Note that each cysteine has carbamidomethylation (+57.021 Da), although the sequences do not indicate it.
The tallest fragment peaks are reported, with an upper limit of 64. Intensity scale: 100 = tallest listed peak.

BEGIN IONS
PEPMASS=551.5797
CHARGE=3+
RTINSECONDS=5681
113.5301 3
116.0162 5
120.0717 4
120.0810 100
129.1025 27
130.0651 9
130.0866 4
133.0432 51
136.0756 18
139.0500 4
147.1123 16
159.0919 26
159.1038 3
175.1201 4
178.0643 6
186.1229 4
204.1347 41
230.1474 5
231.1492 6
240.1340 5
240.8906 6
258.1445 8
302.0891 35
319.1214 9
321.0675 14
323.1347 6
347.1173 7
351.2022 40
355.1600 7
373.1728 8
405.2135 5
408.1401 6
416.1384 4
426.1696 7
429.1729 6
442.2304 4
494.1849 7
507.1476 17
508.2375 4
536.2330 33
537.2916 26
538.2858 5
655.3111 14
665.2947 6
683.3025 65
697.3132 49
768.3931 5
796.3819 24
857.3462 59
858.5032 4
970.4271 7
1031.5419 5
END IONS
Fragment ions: 147.1123 -> y1 +K; 204.1347 -> y2 +G; 351.2022 -> y3 +F; 697.3132 -> y5 +CW; 857.3462 -> y6 +C; 429.1729 -> y6 2+; 970.4271 -> y7 +L; 258.1445 -> b2 +KE; 373.1728 -> b3 +D; 536.2330 -> b4 +Y; 683.3025 -> b5 +F; 796.3819 -> b6 +L; 129.1025 -> y1-H2O; 130.0866 -> y1-NH3; 186.1229 -> y2-H2O; 240.1340 -> b2-H2O; 355.1600 -> b3-H2O; 665.2947 -> b5-H2O; 230.1474 -> a2; 508.2375 -> a4; 655.3111 -> a5; 768.3931 -> a6; 319.1214 -> int(CW-CO); 321.0675 -> int(CC); 347.1173 -> int(CW); 408.1401 -> int(EDY); 494.1849 -> int(CWF); 507.1476 -> int(CCW); 120.0810 -> F immonium; 133.0432 -> C(cam) immonium; 136.0756 -> Y immonium; 159.0919 -> W immonium
Best hit: KEDYFLCCWFGK - 99%
Modified residues: only the fixed ones
Matched intensity: 82%
Observed mass: 1651.717 Da
Order not shown by the fragments: K1-E2, C8-W9

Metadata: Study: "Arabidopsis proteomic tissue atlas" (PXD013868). The sample material stems from Arabidopsis thaliana. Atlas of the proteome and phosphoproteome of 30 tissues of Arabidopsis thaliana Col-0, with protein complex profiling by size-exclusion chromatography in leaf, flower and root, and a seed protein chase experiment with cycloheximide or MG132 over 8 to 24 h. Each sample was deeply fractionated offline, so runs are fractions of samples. Sample conditions: strain: Columbia-0; genotype: wild type. The sample was digested using trypsin. For these measurements the instrument was Q Exactive HF and fragmentation was done by HCD.